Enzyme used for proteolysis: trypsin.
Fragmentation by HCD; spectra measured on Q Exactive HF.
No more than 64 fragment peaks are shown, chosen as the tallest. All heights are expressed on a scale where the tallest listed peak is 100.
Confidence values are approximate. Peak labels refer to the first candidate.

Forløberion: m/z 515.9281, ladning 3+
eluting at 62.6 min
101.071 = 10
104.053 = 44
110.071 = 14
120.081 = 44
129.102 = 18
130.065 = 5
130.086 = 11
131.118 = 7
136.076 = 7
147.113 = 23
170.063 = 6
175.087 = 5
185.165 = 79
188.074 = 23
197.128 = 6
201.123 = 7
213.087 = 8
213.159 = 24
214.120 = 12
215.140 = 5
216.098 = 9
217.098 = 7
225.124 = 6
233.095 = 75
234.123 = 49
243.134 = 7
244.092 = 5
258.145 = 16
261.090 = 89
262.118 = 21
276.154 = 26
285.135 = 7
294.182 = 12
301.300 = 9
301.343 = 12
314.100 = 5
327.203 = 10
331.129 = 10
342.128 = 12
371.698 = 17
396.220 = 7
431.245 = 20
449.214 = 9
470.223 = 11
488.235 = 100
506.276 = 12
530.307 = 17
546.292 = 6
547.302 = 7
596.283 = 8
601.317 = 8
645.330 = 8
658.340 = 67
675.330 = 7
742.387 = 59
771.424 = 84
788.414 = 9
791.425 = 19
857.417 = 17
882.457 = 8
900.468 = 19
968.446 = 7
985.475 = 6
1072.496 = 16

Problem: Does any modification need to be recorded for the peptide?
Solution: None.

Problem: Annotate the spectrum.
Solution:
185.165  a2+
742.387  y6+
120.081  imm(F)
213.159  b2+
147.113  y1+
431.245  y3+
129.102  y1-H2O+
530.307  y4+
371.698  y6++
857.417  y7+
1072.496  y9+
110.071  imm(H)
294.182  y2+
130.086  y1-NH3+
327.203  b3+
101.071  imm(Q)
449.214  internal PDVH
645.330  y5+
596.283  internal PDVHF
968.446  y8-NH3+
985.475  y8+

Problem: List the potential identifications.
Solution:
1) IVNFSQDPDVHFK - 0.99

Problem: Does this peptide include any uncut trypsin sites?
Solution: Zero.

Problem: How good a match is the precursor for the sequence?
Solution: +0.1 ppm, based on a calculated m/z of 515.9281.

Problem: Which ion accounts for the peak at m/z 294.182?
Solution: The ion y2+ accounts for m/z 294.182: the last 2 residues (FK), charge 1+.

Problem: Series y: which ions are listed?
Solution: y1, y2, y3, y4, y5, y6, y7, y8 and y9.